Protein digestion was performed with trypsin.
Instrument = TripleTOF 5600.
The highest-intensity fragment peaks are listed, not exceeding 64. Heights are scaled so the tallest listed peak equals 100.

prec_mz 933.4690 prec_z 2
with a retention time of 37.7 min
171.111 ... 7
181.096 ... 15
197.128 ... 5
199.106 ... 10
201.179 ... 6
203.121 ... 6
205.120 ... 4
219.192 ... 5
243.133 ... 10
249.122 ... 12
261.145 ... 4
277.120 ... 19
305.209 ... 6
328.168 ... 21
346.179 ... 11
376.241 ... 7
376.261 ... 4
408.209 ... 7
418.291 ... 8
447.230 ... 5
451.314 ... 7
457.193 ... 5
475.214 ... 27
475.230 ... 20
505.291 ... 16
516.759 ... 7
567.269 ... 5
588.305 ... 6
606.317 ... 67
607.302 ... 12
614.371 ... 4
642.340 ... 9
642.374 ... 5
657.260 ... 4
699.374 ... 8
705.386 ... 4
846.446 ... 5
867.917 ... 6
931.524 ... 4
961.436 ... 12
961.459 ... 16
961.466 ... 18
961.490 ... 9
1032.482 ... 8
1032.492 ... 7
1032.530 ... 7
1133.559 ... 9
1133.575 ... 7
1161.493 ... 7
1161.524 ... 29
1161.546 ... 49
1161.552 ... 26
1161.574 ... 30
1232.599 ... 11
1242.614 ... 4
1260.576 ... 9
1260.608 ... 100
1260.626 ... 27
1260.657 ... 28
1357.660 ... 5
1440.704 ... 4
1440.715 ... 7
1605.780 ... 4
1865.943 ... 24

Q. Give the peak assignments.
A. 261.15 is y2 +EI, 408.21 is y3 +F, 606.32 is y5 +PT, 705.39 is y6 +V, 505.29 is b2 +[iTRAQ8plex]-AE, 642.34 is b3 +H, 699.37 is b4 +G, 846.45 is b5 +F, 961.47 is b6 +D, 1032.49 is b7 +A, 516.76 is b7++, 1161.55 is b8 +E, 1260.61 is b9 +V, 1357.66 is b10 +P, 1605.78 is b12 +TF, 867.92 is b13++ +E, 243.13 is y2-H2O, 588.31 is y5-H2O, 1242.61 is b9-H2O, 1440.70 is b11-H2O, 171.11 is PT-CO internal, 181.10 is PT-H2O internal, 197.13 is VP internal, 199.11 is PT internal, 249.12 is TF internal, 277.12 is FE internal, 475.21 is PTFE internal

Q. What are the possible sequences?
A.
- [iTRAQ8plex]-AEHGFDAEVPTFEI (firm)

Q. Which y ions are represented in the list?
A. y2, y3, y5 and y6.